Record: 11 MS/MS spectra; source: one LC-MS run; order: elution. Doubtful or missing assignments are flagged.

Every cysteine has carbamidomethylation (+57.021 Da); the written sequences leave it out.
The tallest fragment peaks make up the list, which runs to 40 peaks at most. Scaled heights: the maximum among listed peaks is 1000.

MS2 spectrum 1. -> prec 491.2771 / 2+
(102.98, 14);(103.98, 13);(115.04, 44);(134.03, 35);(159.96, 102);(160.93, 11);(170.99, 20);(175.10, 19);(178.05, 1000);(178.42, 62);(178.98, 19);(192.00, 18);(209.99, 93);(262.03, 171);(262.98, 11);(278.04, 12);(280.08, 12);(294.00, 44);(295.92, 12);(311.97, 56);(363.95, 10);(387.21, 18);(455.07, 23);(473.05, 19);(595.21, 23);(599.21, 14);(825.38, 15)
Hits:
* RPEPDVLR (highly likely)
Fragment annotation:
(102.98, 14) "unknown";(103.98, 13) "unknown";(115.04, 44) "unknown";(134.03, 35) "unknown";(159.96, 102) "unknown";(160.93, 11) "unknown";(170.99, 20) "unknown";(175.10, 19) "y1";(178.05, 1000) "unknown";(178.42, 62) "unknown";(178.98, 19) "unknown";(192.00, 18) "unknown";(209.99, 93) "unknown";(262.03, 171) "unknown";(262.98, 11) "unknown";(278.04, 12) "unknown";(280.08, 12) "unknown";(294.00, 44) "unknown";(295.92, 12) "unknown";(311.97, 56) "unknown";(363.95, 10) "unknown";(387.21, 18) "y3";(455.07, 23) "unknown";(473.05, 19) "unknown";(595.21, 23) "b5";(599.21, 14) "unknown";(825.38, 15) "unknown"

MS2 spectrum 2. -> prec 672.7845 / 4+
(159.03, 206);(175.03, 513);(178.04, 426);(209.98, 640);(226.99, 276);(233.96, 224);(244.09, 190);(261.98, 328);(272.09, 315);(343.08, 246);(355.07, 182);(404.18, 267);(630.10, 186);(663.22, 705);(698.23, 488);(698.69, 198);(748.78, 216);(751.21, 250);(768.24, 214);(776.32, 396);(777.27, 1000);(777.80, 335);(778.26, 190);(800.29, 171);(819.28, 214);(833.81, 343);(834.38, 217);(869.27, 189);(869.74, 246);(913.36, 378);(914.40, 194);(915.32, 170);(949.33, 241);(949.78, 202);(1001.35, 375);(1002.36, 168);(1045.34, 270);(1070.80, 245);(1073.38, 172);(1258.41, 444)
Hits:
* TCSAQDQCALGTHGCQHICVNDR (almost certain)
Fragment annotation:
(159.03, 206) "unknown";(175.03, 513) "y1";(178.04, 426) "unknown";(209.98, 640) "unknown";(226.99, 276) "unknown";(233.96, 224) "a2";(244.09, 190) "b2-H2O";(261.98, 328) "b2";(272.09, 315) "y2-H2O";(343.08, 246) "unknown";(355.07, 182) "unknown";(404.18, 267) "y3";(630.10, 186) "unknown";(663.22, 705) "y5 or b6";(698.23, 488) "y11(2+)";(698.69, 198) "unknown";(748.78, 216) "y12(2+)";(751.21, 250) "unknown";(768.24, 214) "y13-H2O(2+)";(776.32, 396) "y6";(777.27, 1000) "y13(2+)";(777.80, 335) "unknown";(778.26, 190) "unknown";(800.29, 171) "b21(3+)";(819.28, 214) "unknown";(833.81, 343) "y14(2+)";(834.38, 217) "unknown";(869.27, 189) "unknown";(869.74, 246) "y15(2+)";(913.36, 378) "y7";(914.40, 194) "y7 M+1";(915.32, 170) "unknown";(949.33, 241) "y16(2+)";(949.78, 202) "unknown";(1001.35, 375) "unknown";(1002.36, 168) "unknown";(1045.34, 270) "unknown";(1070.80, 245) "y18(2+)";(1073.38, 172) "unknown";(1258.41, 444) "y10"

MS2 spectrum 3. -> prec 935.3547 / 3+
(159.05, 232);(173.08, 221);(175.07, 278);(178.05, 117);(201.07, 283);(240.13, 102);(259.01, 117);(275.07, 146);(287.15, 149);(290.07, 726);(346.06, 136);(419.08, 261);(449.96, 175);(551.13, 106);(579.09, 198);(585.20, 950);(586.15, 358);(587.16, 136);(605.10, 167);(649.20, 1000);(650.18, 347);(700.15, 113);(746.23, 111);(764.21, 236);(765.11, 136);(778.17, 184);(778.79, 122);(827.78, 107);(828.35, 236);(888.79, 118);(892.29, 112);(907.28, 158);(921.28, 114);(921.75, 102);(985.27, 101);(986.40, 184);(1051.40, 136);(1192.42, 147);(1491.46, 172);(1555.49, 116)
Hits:
* VTGQCCEEWVCDDDSAKDPM[+15.9949]DDR (highly likely)
Fragment annotation:
(159.05, 232) "imm W";(173.08, 221) "a2";(175.07, 278) "y1";(178.05, 117) "unknown";(201.07, 283) "b2";(240.13, 102) "b3-H2O";(259.01, 117) "unknown";(275.07, 146) "unknown";(287.15, 149) "unknown";(290.07, 726) "y2";(346.06, 136) "unknown";(419.08, 261) "unknown";(449.96, 175) "unknown";(551.13, 106) "unknown";(579.09, 198) "unknown";(585.20, 950) "unknown";(586.15, 358) "unknown";(587.16, 136) "unknown";(605.10, 167) "unknown";(649.20, 1000) "y5";(650.18, 347) "y5 M+1";(700.15, 113) "unknown";(746.23, 111) "y6-H2O";(764.21, 236) "y6";(765.11, 136) "y6 M+1";(778.17, 184) "y13(2+)";(778.79, 122) "unknown";(827.78, 107) "y14(2+)";(828.35, 236) "unknown";(888.79, 118) "unknown";(892.29, 112) "y7";(907.28, 158) "unknown";(921.28, 114) "unknown";(921.75, 102) "b15(2+)";(985.27, 101) "y16(2+)";(986.40, 184) "unknown";(1051.40, 136) "unknown";(1192.42, 147) "unknown";(1491.46, 172) "unknown";(1555.49, 116) "y13"

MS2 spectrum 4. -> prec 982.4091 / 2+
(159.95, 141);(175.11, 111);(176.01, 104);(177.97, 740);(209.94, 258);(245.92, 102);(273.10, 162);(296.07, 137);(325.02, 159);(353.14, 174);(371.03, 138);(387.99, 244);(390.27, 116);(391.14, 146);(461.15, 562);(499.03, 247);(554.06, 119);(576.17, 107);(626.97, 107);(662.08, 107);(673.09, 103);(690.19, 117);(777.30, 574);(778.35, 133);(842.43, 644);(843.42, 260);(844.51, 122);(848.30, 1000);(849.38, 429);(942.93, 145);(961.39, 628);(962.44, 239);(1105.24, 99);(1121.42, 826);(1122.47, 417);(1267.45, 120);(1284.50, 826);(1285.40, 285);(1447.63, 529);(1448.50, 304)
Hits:
* EDSGQYYCIASNDAGSAR (almost certain)
Fragment annotation:
(159.95, 141) "unknown";(175.11, 111) "y1";(176.01, 104) "unknown";(177.97, 740) "unknown";(209.94, 258) "unknown";(245.92, 102) "unknown";(273.10, 162) "unknown";(296.07, 137) "unknown";(325.02, 159) "unknown";(353.14, 174) "unknown";(371.03, 138) "b4-H2O";(387.99, 244) "unknown";(390.27, 116) "y4";(391.14, 146) "unknown";(461.15, 562) "y5";(499.03, 247) "b5-H2O";(554.06, 119) "unknown";(576.17, 107) "y6";(626.97, 107) "unknown";(662.08, 107) "b6-H2O";(673.09, 103) "unknown";(690.19, 117) "y7";(777.30, 574) "y8";(778.35, 133) "y8 M+1";(842.43, 644) "unknown";(843.42, 260) "unknown";(844.51, 122) "unknown";(848.30, 1000) "y9";(849.38, 429) "y9 M+1";(942.93, 145) "unknown";(961.39, 628) "y10";(962.44, 239) "y10 M+1";(1105.24, 99) "unknown";(1121.42, 826) "y11";(1122.47, 417) "y11 M+1";(1267.45, 120) "y12-NH3";(1284.50, 826) "y12";(1285.40, 285) "y12 M+1";(1447.63, 529) "y13";(1448.50, 304) "y13 M+1"

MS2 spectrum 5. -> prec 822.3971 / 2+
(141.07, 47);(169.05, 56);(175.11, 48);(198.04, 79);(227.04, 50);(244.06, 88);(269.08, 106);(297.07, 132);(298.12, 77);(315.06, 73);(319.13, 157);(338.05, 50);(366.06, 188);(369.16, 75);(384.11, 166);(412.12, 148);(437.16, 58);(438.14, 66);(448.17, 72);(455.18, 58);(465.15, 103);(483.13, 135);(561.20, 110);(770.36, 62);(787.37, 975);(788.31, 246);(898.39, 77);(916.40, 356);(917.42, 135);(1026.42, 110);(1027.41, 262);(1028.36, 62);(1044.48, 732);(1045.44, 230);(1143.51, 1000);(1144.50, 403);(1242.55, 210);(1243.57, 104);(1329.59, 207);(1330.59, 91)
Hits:
* EGGASVVQEPELEGSR (almost certain)
Fragment annotation:
(141.07, 47) "unknown";(169.05, 56) "b2-H2O";(175.11, 48) "y1";(198.04, 79) "unknown";(227.04, 50) "b3-NH3";(244.06, 88) "b3";(269.08, 106) "unknown";(297.07, 132) "b4-H2O";(298.12, 77) "unknown";(315.06, 73) "b4";(319.13, 157) "y3";(338.05, 50) "unknown";(366.06, 188) "unknown";(369.16, 75) "unknown";(384.11, 166) "b5-H2O";(412.12, 148) "unknown";(437.16, 58) "unknown";(438.14, 66) "unknown";(448.17, 72) "y4";(455.18, 58) "unknown";(465.15, 103) "unknown";(483.13, 135) "b6-H2O";(561.20, 110) "y5";(770.36, 62) "y7-NH3";(787.37, 975) "y7";(788.31, 246) "y7 M+1";(898.39, 77) "y8-H2O";(916.40, 356) "y8";(917.42, 135) "y8 M+1";(1026.42, 110) "y9-H2O";(1027.41, 262) "y9-NH3";(1028.36, 62) "y9-NH3 M+1";(1044.48, 732) "y9";(1045.44, 230) "y9 M+1";(1143.51, 1000) "y10";(1144.50, 403) "y10 M+1";(1242.55, 210) "y11";(1243.57, 104) "y11 M+1";(1329.59, 207) "y12";(1330.59, 91) "y12 M+1"

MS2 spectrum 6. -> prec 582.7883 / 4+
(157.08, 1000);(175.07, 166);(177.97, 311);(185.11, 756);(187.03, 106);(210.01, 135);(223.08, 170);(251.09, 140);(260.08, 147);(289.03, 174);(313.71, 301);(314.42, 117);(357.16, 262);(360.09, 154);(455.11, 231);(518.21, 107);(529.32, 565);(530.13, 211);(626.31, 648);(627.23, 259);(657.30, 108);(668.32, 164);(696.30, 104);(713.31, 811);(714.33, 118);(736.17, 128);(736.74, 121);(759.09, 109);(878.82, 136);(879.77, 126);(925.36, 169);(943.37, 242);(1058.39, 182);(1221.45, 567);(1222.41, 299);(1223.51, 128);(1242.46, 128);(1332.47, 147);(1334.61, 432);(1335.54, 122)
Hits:
* ALVCQATLHIYDDDSPPKER (almost certain)
Fragment annotation:
(157.08, 1000) "a2 or y1-H2O";(175.07, 166) "y1";(177.97, 311) "unknown";(185.11, 756) "b2";(187.03, 106) "unknown";(210.01, 135) "unknown";(223.08, 170) "unknown";(251.09, 140) "unknown";(260.08, 147) "unknown";(289.03, 174) "unknown";(313.71, 301) "y5(2+)";(314.42, 117) "unknown";(357.16, 262) "y6(2+)";(360.09, 154) "unknown";(455.11, 231) "unknown";(518.21, 107) "unknown";(529.32, 565) "y4";(530.13, 211) "y4 M+1";(626.31, 648) "y5";(627.23, 259) "y5 M+1";(657.30, 108) "unknown";(668.32, 164) "unknown";(696.30, 104) "y6-NH3";(713.31, 811) "y6";(714.33, 118) "y6 M+1";(736.17, 128) "y12(2+)";(736.74, 121) "unknown";(759.09, 109) "unknown";(878.82, 136) "y15(2+)";(879.77, 126) "unknown";(925.36, 169) "y8-H2O";(943.37, 242) "y8";(1058.39, 182) "y9";(1221.45, 567) "y10";(1222.41, 299) "y10 M+1";(1223.51, 128) "unknown";(1242.46, 128) "unknown";(1332.47, 147) "unknown";(1334.61, 432) "y11";(1335.54, 122) "y11 M+1"

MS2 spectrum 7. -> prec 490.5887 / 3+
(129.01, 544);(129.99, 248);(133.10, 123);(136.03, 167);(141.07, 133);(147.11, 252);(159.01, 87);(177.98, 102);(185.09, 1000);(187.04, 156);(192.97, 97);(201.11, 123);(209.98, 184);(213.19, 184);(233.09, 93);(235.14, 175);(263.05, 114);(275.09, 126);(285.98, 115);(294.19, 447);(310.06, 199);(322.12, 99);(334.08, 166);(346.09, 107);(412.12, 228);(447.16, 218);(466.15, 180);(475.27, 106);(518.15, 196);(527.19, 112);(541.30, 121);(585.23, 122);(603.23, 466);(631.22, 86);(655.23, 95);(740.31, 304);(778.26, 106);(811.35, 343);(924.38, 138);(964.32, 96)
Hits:
* LVADFIAHHGDFK (almost certain)
Fragment annotation:
(129.01, 544) "y1-H2O";(129.99, 248) "unknown";(133.10, 123) "unknown";(136.03, 167) "unknown";(141.07, 133) "unknown";(147.11, 252) "y1";(159.01, 87) "unknown";(177.98, 102) "unknown";(185.09, 1000) "a2";(187.04, 156) "unknown";(192.97, 97) "unknown";(201.11, 123) "unknown";(209.98, 184) "unknown";(213.19, 184) "b2";(233.09, 93) "unknown";(235.14, 175) "unknown";(263.05, 114) "unknown";(275.09, 126) "unknown";(285.98, 115) "unknown";(294.19, 447) "y2";(310.06, 199) "unknown";(322.12, 99) "unknown";(334.08, 166) "unknown";(346.09, 107) "unknown";(412.12, 228) "unknown";(447.16, 218) "unknown";(466.15, 180) "y4";(475.27, 106) "unknown";(518.15, 196) "unknown";(527.19, 112) "y9-H2O(2+)";(541.30, 121) "unknown";(585.23, 122) "unknown";(603.23, 466) "y5";(631.22, 86) "unknown";(655.23, 95) "unknown";(740.31, 304) "y6";(778.26, 106) "unknown";(811.35, 343) "y7";(924.38, 138) "y8";(964.32, 96) "unknown"

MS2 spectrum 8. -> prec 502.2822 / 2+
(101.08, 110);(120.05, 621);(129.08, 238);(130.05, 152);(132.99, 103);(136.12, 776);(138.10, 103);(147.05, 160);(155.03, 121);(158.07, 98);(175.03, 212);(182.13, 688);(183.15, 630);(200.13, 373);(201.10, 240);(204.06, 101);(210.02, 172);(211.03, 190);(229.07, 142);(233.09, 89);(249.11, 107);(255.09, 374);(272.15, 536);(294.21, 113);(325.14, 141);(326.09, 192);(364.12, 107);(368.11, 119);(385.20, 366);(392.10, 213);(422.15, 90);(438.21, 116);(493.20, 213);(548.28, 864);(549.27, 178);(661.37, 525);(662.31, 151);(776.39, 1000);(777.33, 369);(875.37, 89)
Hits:
* QVDLYLPR (almost certain)
Fragment annotation:
(101.08, 110) "a1";(120.05, 621) "unknown";(129.08, 238) "unknown";(130.05, 152) "unknown";(132.99, 103) "unknown";(136.12, 776) "imm Y";(138.10, 103) "unknown";(147.05, 160) "unknown";(155.03, 121) "unknown";(158.07, 98) "y1-NH3";(175.03, 212) "y1";(182.13, 688) "unknown";(183.15, 630) "unknown";(200.13, 373) "a2";(201.10, 240) "unknown";(204.06, 101) "unknown";(210.02, 172) "b2-H2O";(211.03, 190) "b2-NH3";(229.07, 142) "unknown";(233.09, 89) "unknown";(249.11, 107) "unknown";(255.09, 374) "y2-NH3";(272.15, 536) "y2";(294.21, 113) "unknown";(325.14, 141) "b3-H2O";(326.09, 192) "b3-NH3";(364.12, 107) "unknown";(368.11, 119) "y3-NH3";(385.20, 366) "y3";(392.10, 213) "unknown";(422.15, 90) "unknown";(438.21, 116) "b4-H2O or y7(2+)";(493.20, 213) "parent-H2O(2+)";(548.28, 864) "y4";(549.27, 178) "y4 M+1";(661.37, 525) "y5";(662.31, 151) "y5 M+1";(776.39, 1000) "y6";(777.33, 369) "y6 M+1";(875.37, 89) "y7"

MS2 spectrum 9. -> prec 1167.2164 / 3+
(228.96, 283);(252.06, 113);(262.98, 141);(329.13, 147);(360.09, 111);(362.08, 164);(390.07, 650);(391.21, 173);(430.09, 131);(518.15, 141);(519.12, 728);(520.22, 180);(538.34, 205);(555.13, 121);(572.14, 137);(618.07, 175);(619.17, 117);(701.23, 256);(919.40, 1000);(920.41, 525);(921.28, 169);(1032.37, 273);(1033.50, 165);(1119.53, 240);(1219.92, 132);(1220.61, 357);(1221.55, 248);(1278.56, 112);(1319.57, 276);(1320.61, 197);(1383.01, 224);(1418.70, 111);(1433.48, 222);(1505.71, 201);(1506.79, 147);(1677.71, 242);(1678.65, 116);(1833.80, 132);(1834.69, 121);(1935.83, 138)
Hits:
* CFVEVTEEGTEAAAATGVGDSVVTSLPFHESFR (highly likely)
Fragment annotation:
(228.96, 283) "unknown";(252.06, 113) "unknown";(262.98, 141) "unknown";(329.13, 147) "unknown";(360.09, 111) "unknown";(362.08, 164) "unknown";(390.07, 650) "unknown";(391.21, 173) "unknown";(430.09, 131) "unknown";(518.15, 141) "b4-H2O";(519.12, 728) "unknown";(520.22, 180) "unknown";(538.34, 205) "y4";(555.13, 121) "unknown";(572.14, 137) "unknown";(618.07, 175) "unknown";(619.17, 117) "unknown";(701.23, 256) "unknown";(919.40, 1000) "y7";(920.41, 525) "y7 M+1";(921.28, 169) "unknown";(1032.37, 273) "y8 or b21-H2O(2+)";(1033.50, 165) "unknown";(1119.53, 240) "y9";(1219.92, 132) "unknown";(1220.61, 357) "y10";(1221.55, 248) "y10 M+1";(1278.56, 112) "unknown";(1319.57, 276) "y11";(1320.61, 197) "y11 M+1";(1383.01, 224) "y27(2+)";(1418.70, 111) "y12";(1433.48, 222) "y28(2+)";(1505.71, 201) "y13";(1506.79, 147) "y13 M+1";(1677.71, 242) "y15";(1678.65, 116) "y15 M+1";(1833.80, 132) "y17";(1834.69, 121) "y17 M+1";(1935.83, 138) "unknown"

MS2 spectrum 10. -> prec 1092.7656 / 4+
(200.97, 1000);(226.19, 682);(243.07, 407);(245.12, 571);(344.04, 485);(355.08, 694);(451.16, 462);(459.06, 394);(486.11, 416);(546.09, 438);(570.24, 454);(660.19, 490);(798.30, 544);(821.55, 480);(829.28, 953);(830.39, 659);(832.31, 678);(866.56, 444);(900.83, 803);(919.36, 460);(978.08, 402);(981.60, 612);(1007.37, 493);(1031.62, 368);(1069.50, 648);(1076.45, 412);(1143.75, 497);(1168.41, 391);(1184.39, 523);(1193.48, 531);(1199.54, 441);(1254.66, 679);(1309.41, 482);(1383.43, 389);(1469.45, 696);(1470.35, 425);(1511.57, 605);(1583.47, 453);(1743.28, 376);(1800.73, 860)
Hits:
* DLGSIDEVPQISLEEALSSQEVEVAFICSESSSHEDYIR (more likely than not)
* ELGSIDEVPQISLEDALSSQEVEVAFICSESSSHEDYIR (less likely)
The evidence is split between these peptides.
Fragment annotation (best match):
(200.97, 1000) "a2";(226.19, 682) "y3(2+)";(243.07, 407) "unknown";(245.12, 571) "unknown";(344.04, 485) "unknown";(355.08, 694) "b4-H2O";(451.16, 462) "y3";(459.06, 394) "unknown";(486.11, 416) "b5";(546.09, 438) "unknown";(570.24, 454) "unknown";(660.19, 490) "unknown";(798.30, 544) "unknown";(821.55, 480) "unknown";(829.28, 953) "b8";(830.39, 659) "b8 M+1";(832.31, 678) "y6";(866.56, 444) "unknown";(900.83, 803) "y15(2+)";(919.36, 460) "y7";(978.08, 402) "unknown";(981.60, 612) "unknown";(1007.37, 493) "unknown";(1031.62, 368) "unknown";(1069.50, 648) "unknown";(1076.45, 412) "unknown";(1143.75, 497) "unknown";(1168.41, 391) "unknown";(1184.39, 523) "unknown";(1193.48, 531) "y20(2+)";(1199.54, 441) "unknown";(1254.66, 679) "b12";(1309.41, 482) "y11";(1383.43, 389) "unknown";(1469.45, 696) "y12";(1470.35, 425) "y12 M+1";(1511.57, 605) "unknown";(1583.47, 453) "unknown";(1743.28, 376) "unknown";(1800.73, 860) "y15"

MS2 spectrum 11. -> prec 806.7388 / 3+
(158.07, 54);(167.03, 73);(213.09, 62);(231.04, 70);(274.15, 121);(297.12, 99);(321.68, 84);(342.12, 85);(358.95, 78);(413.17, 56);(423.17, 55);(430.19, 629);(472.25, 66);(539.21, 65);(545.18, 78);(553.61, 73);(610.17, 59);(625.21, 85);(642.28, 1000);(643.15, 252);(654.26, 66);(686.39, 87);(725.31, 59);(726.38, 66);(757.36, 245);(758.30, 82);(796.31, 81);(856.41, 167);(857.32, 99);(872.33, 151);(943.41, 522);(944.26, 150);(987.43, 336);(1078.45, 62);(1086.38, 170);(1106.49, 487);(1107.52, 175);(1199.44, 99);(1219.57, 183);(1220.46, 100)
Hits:
* FPQALEDAAYILVMVDPDAPSR (almost certain)
Fragment annotation:
(158.07, 54) "y1-NH3";(167.03, 73) "unknown";(213.09, 62) "unknown";(231.04, 70) "unknown";(274.15, 121) "unknown";(297.12, 99) "unknown";(321.68, 84) "y6(2+)";(342.12, 85) "y3-NH3";(358.95, 78) "unknown";(413.17, 56) "y4-NH3";(423.17, 55) "unknown";(430.19, 629) "y4";(472.25, 66) "b9(2+)";(539.21, 65) "b5-H2O";(545.18, 78) "y5";(553.61, 73) "unknown";(610.17, 59) "b11(2+)";(625.21, 85) "y6-NH3";(642.28, 1000) "y6";(643.15, 252) "y6 M+1";(654.26, 66) "unknown";(686.39, 87) "b6";(725.31, 59) "unknown";(726.38, 66) "unknown";(757.36, 245) "y7";(758.30, 82) "y7 M+1";(796.31, 81) "unknown";(856.41, 167) "y8";(857.32, 99) "y8 M+1";(872.33, 151) "b8";(943.41, 522) "b9";(944.26, 150) "b9 M+1";(987.43, 336) "y9";(1078.45, 62) "unknown";(1086.38, 170) "y10";(1106.49, 487) "b10";(1107.52, 175) "b10 M+1";(1199.44, 99) "y11";(1219.57, 183) "b11";(1220.46, 100) "b11 M+1"

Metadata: The digestion used trypsin. Fragmentation = HCD. Fragments were measured at unit resolution, so match them within 0.5 m/z.